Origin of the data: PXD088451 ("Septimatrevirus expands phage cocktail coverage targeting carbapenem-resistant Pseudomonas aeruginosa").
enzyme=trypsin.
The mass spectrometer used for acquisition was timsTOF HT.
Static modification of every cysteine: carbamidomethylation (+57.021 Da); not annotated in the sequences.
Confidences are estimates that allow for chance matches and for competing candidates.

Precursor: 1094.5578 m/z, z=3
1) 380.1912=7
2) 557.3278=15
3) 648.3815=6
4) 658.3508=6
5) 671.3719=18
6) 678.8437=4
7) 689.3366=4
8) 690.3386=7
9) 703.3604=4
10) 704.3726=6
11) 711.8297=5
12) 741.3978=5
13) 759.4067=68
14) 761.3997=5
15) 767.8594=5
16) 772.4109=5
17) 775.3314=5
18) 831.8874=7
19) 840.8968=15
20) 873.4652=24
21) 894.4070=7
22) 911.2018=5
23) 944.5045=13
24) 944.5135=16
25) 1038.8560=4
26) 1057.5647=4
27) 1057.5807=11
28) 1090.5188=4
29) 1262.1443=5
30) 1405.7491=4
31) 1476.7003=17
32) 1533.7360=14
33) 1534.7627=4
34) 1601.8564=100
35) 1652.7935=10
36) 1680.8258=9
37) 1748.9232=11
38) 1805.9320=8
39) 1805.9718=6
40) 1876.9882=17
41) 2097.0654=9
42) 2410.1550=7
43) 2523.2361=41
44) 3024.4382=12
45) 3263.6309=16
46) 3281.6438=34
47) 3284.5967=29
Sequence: LLQM(ox)SGIPEAEGYAGFPVGGSFLATTNPDVVK
Conf.: 90%
Modified residues: oxidation on M4; Calculated mass: 3280.6326 Da; Explained intensity: 66%; Stretches of unproven order: L1-I7, P8-E11, G12-Y13, P17-V18, G19-F22, P28-K32
Assigned peaks:
557.3278,y(5)
671.3719,y(6)
703.3604,y(14)(2+)
741.3978,b(7)-18
759.4067,b(7)
772.4109,y(7)
873.4652,y(8)
944.5045,y(9)
1057.5807,y(10)
1405.7491,y(14)
1476.7003,b(14)
1533.7360,b(15)
1601.8564,y(16)
1748.9232,y(17)
1805.9320,y(18)
1876.9882,y(19)
2097.0654,y(21)
2523.2361,y(25)
3281.6438,precursor